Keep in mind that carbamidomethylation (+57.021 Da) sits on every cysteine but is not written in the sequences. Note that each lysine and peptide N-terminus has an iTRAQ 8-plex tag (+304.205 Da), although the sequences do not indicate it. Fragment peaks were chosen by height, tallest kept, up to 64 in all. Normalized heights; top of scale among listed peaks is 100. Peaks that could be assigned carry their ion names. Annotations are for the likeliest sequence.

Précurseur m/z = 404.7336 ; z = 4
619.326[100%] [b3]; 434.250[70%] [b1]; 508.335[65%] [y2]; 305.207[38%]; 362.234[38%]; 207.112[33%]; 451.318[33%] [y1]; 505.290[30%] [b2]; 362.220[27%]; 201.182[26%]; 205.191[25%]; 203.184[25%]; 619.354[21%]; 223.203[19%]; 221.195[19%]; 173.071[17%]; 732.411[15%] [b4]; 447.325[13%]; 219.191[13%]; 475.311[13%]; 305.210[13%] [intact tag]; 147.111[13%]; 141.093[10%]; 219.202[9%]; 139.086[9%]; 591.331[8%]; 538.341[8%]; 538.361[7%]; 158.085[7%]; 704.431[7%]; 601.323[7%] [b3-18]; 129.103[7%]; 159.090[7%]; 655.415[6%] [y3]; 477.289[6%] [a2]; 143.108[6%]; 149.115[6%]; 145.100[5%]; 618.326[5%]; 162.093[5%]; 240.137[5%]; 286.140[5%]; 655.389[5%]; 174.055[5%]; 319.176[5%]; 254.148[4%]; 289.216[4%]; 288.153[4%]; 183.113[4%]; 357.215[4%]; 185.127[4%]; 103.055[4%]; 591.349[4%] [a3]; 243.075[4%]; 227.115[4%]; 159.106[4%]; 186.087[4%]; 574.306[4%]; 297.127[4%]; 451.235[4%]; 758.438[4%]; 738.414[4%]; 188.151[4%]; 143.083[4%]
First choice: EANLAASFGK
ID confidence: near certain
Modified residues: only the fixed ones
Formula: C58[13C]14H118N18[15N]2O21
Calculated mass: 1614.9191 Da
Precursor error: -8.5 ppm
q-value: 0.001
Order not fixed by the main ion series: A5-S7

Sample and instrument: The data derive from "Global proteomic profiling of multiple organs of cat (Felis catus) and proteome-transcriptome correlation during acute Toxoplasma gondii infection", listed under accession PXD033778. Species of origin: Felis catus. Cleaved with trypsin. Acquisition was done on TripleTOF 5600.